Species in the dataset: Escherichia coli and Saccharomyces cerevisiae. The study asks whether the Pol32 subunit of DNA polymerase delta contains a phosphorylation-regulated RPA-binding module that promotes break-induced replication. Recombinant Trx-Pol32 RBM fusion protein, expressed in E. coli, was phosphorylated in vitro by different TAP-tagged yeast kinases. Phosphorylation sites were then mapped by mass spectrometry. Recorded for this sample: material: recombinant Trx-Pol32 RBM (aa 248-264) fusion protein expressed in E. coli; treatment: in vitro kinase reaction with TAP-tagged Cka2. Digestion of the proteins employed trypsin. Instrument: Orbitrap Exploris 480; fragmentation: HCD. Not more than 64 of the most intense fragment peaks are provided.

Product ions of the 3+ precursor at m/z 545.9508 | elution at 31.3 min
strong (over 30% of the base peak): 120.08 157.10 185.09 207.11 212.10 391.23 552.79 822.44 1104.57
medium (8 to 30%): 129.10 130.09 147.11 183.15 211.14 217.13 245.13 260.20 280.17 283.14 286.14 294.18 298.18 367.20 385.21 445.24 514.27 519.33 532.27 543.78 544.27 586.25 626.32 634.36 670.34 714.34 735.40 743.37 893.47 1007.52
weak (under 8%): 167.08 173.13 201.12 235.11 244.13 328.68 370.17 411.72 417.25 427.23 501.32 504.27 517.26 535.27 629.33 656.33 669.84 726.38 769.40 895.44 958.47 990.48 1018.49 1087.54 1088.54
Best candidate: SPISFPNASTDKPFK
Estimated confidence: 98%
PTMs: none; Mass error: +0.1 ppm; Share of listed intensity explained: 91%; Backbone bonds with an ion: 13 of 14; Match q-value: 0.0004
Assigned peaks: 120.08 = Imm-F | 129.10 = y1-H2O | 130.09 = y1-NH3 | 147.11 = y1 | 157.10 = a2 | 167.08 = b2-H2O | 173.13 = int. IS-CO | 183.15 = int. PI-CO | 185.09 = b2 | 201.12 = int. IS | 207.11 = int. SF-CO | 211.14 = int. PI | 212.10 = int. PN | 217.13 = int. FP-CO | 235.11 = int. SF | 244.13 = int. DK | 245.13 = int. FP | 280.17 = b3-H2O | 283.14 = int. PNA | 294.18 = y2 | 298.18 = b3 | 367.20 = b4-H2O | 370.17 = int. PNAS | 385.21 = b4 | 391.23 = y3 | 411.72 = y7++ | 445.24 = int. PISF | 501.32 = y4-H2O | 514.27 = b5-H2O | 519.33 = y4 | 532.27 = b5 | 543.78 = y10-H2O++ | 544.27 = y10-NH3++ | 552.79 = y10++ | 586.25 = int. PNASTD | 626.32 = y11++ | 629.33 = b6 | 634.36 = y5 | 669.84 = y12++ | 670.34 = y12++ isotope | 726.38 = y13++ | 735.40 = y6 | 743.37 = b7 | 822.44 = y7 | 893.47 = y8 | 990.48 = y9-NH3 | 1007.52 = y9 | 1087.54 = y10-NH3 | 1088.54 = y10-NH3 isotope | 1104.57 = y10